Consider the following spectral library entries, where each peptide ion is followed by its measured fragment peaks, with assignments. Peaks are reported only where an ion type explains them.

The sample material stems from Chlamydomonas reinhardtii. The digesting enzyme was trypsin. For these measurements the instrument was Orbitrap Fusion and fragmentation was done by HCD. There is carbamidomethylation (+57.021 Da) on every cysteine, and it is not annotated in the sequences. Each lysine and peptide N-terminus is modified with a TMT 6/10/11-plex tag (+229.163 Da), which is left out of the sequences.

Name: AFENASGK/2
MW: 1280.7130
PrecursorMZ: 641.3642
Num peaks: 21
230.170 100 intact tag
273.212 28 a1
301.207 52 b1
376.276 25 y1
420.282 9 a2
433.297 23 y2
448.277 24 b2
520.329 42 y3
549.323 12 a3
577.319 40 b3
591.365 30 y4
632.360 33 precursor-H2O++
632.854 61 precursor-NH3++
691.360 36 b4
705.411 51 y5
734.407 10 a5
762.400 28 b5
834.452 39 y6
849.430 23 b6
906.459 11 b7
981.522 74 y7
Certainty: very high, 99%

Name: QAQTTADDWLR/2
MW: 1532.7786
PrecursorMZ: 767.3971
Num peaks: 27
159.092 23 imm. W
175.119 49 y1
230.170 54 intact tag
271.175 10 y2-NH3
301.151 32 int. AQT
330.234 17 a1
358.229 41 b1
429.267 13 b2
457.256 7 y3-NH3
474.283 81 y3
557.326 20 b3
589.310 52 y4
658.375 15 b4
758.398 29 precursor-H2O++
758.891 30 precursor-NH3++
759.410 30 b5
775.380 9 y6
830.454 7 b6
876.418 11 y7
945.482 48 b7
977.472 14 y8
1043.492 8 b8-NH3
1060.513 100 b8
1105.526 18 y9
1176.566 40 y10
1246.595 14 b9
1359.665 13 b10
Certainty: very high, 99%

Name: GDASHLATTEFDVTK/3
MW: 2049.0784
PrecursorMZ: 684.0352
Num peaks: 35
110.071 26 imm. H
230.170 21 intact tag
340.173 18 b5-H2O++
349.177 100 b5++
376.275 27 y1
402.218 7 b2
405.720 53 b6++
441.239 43 b7++
473.256 5 b3
477.324 49 y2
482.757 33 b8-H2O++
491.763 9 b8++
532.294 4 a4
533.280 15 b9-H2O++
542.283 10 b9++
560.289 49 b4
576.394 38 y3
597.802 16 b10-H2O++
606.813 9 b10++
680.340 4 b11++
691.420 45 y4
697.348 43 b5
737.854 16 b12++
782.434 4 a6
810.434 16 b6
838.489 53 y5
881.474 14 b7
882.460 4 y14++
967.530 29 y6
1068.581 24 y7
1151.604 4 y8-H2O
1169.627 26 y8
1212.611 5 b10
1222.661 4 y9-H2O
1240.658 20 y9
Certainty: very high, 99%